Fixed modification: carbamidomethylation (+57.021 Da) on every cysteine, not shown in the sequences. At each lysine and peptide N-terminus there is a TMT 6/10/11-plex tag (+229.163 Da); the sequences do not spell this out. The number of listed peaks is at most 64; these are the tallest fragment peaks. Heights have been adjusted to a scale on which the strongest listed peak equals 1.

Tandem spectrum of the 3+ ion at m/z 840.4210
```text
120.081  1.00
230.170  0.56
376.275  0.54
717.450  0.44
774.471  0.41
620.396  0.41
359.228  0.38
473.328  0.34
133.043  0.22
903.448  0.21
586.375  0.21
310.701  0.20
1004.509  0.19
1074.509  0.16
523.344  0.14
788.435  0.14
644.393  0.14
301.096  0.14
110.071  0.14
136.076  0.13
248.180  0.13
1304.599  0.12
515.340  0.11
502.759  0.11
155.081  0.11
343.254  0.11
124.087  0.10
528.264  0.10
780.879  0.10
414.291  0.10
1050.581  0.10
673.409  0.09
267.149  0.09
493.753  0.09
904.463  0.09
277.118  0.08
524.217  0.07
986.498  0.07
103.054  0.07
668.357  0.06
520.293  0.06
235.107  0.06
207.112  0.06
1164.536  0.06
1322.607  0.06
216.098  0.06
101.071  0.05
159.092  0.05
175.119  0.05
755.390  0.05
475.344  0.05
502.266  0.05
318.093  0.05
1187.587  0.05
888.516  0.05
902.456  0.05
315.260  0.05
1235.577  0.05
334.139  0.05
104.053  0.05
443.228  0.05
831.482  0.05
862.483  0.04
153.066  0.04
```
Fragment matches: y1 +K = 376.275; y2 +F = 523.344; y3 +P = 620.396; y3²⁺ = 310.701; y4 +P = 717.450; y4²⁺ = 359.228; y5 +G = 774.471; y7 +FE = 1050.581; b1 +L = 343.254; b2 +A = 414.291; b3 +T = 515.340; b4 +A = 586.375; b5 +S = 673.409; b6 +D = 788.435; b8 +DT = 1004.509; b9 +C = 1164.536; b10 +A = 1235.577; b11 +S = 1322.607; b8-H2O = 986.498; b11-H2O = 1304.599; a1 = 315.260; internal GP = 155.081; internal SF-CO = 207.112; internal SF = 235.107; internal FE = 277.118; internal SDD = 318.093; internal FEG = 334.139; immonium F = 120.081; immonium C(cam) = 133.043; tag ion = 230.170
ID: LATASDDTCASFFEGPPFK
Posterior probability: 99%
Mods: only the fixed ones
Elemental formula: C108[13C]8H173N23[15N]2O35S
Theoretical neutral mass: 2518.2456 Da
Bond coverage: 16 of 18
Organism: Oreochromis niloticus
Residues the ladder does not order: D7-T8, F13-E14
Likely co-fragmented peptide: YFQSFGDLSTNAAIMGNPK (3+, m/z 840.44): y2 = 473.328; y4 = 644.393; b3 = 668.357; b4 = 755.390; y6 = 888.516; b5 = 902.456; b7 = 1074.509; b8 = 1187.587

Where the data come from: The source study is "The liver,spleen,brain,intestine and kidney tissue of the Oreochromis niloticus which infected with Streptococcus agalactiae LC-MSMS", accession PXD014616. Sample from Oreochromis niloticus niloticus. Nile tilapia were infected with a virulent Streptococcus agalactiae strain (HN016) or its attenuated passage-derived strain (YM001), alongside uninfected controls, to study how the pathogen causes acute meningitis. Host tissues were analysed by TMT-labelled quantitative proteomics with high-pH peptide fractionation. The sample: fraction: 10. Digestion of the proteins employed trypsin. Instrument and fragmentation method: Q Exactive, HCD.